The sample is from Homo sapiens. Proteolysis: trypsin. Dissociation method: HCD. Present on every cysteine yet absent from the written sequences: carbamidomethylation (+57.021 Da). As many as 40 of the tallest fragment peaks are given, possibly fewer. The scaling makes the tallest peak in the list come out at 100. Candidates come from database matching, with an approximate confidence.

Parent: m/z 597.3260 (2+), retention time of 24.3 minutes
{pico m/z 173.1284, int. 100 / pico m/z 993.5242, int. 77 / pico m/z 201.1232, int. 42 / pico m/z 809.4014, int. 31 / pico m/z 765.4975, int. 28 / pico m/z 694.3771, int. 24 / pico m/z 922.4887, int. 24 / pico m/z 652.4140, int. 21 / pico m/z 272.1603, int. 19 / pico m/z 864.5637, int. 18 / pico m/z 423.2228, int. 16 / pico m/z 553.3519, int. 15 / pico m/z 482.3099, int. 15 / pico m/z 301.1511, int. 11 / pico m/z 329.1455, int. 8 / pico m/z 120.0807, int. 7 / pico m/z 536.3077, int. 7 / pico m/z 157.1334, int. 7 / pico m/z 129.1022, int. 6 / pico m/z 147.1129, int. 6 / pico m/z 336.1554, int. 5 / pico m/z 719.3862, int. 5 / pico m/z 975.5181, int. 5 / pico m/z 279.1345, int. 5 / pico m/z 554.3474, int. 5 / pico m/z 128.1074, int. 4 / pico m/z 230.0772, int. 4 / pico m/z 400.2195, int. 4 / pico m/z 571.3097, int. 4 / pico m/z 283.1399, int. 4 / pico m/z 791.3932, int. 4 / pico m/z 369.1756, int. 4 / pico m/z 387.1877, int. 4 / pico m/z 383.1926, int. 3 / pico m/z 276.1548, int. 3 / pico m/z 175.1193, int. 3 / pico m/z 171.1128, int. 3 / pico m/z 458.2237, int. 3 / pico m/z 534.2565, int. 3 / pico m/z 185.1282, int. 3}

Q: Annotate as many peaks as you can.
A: immonium F (120.08), y(1)-H2O (129.10), y(1) (147.11), internal AL-CO (157.13), internal VA (171.11), a(2) (173.13), internal AL (185.13), b(2) (201.12), b(3) (272.16), y(2) (276.15), internal LDGT (387.19), y(3) (423.22), y(4) (536.31), y(6) (694.38), y(7)-H2O (791.39), y(7) (809.40), y(8) (922.49), y(9)-H2O (975.52), y(9) (993.52)

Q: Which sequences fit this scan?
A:
- TVALDGTLFQ(+0.98)K [high]

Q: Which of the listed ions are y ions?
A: y1, y2, y3, y4, y6, y7, y8 and y9.

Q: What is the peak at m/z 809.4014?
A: The peak at m/z 809.4014 is assigned to y(7), which represents the last 7 residues (DGTLFQK), charge 1+.

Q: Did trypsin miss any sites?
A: No site was missed.

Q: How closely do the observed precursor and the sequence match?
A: Calculated m/z: 597.3243; error: +2.9 ppm.